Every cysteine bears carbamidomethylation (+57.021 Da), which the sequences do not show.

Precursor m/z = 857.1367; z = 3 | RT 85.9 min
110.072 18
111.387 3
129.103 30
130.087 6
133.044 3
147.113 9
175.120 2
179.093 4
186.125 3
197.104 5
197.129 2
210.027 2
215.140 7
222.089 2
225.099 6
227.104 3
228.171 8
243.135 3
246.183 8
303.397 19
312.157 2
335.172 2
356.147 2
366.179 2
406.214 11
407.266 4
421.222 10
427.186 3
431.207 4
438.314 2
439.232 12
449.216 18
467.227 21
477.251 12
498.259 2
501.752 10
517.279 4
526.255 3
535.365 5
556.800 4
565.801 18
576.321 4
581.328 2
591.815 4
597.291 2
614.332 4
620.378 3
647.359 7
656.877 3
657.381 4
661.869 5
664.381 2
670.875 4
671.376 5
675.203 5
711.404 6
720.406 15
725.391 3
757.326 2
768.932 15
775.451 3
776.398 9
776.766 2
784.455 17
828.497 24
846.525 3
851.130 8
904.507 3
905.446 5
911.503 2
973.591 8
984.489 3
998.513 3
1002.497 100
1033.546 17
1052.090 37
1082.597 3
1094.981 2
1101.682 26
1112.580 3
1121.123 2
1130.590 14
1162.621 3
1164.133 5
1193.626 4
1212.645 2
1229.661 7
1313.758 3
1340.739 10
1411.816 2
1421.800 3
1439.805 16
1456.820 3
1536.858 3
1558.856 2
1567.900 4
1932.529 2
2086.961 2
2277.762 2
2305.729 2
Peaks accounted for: y1 147.113, y2 246.183, y3 406.214, y4 477.251, y5 576.321, y6 647.359, y7 776.398, y8 905.446, y9 1002.497, y9²⁺ 501.752, y11 1229.661, y14 1536.858, y14²⁺ 768.932, y16²⁺ 911.503, y19²⁺ 1052.090, y21²⁺ 1164.133, b2 243.135, b4 467.227, b8 904.507, b9 1033.546, b9²⁺ 517.279, b10 1130.590, b10²⁺ 565.801, b11²⁺ 614.332, b12 1340.739, b12²⁺ 670.875, b13 1439.805, b13²⁺ 720.406, b14 1567.900, b14²⁺ 784.455, b20²⁺ 1082.597, b21²⁺ 1162.621, y1-H2O 129.103, y1-NH3 130.087, y2-H2O 228.171, y9-H2O 984.489, y11-NH3 1212.645, b3-H2O 312.157, b4-H2O 449.216, b10-H2O 1112.580, b10-H2O²⁺ 556.800, b12-H2O²⁺ 661.869, b13-H2O 1421.800, b13-H2O²⁺ 711.404, b14-H2O²⁺ 775.451, a2 215.140, a4 439.232, a13 1411.816, precursor-H2O³⁺ 851.130, internal SH-CO 197.104, internal SH 225.099, internal EP 227.104, internal PEE 356.147, internal PPIV 407.266, internal PEEA 427.186, internal PEEAV 526.255, internal PPIVK 535.365, internal PEEAVA 597.291, internal PIAREP 664.381, H immonium 110.072, C(cam) immonium 133.044, b12²⁺ isotope 671.376
Putative IDs:
1. ELSHPIAREPPIVKPEEAVACVK - very strong, 99%
Bonds covered: 18 of 22 | From protein: GM14349p (anon-WO0153538.36, Q9VAC1) | Protein's organism: Drosophila melanogaster | Order not fixed by the main ion series: E1-L2, S3-H4, P5-A7

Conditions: The sample material stems from Drosophila melanogaster. Peptides were produced with trypsin as the protease. Fragmented by HCD.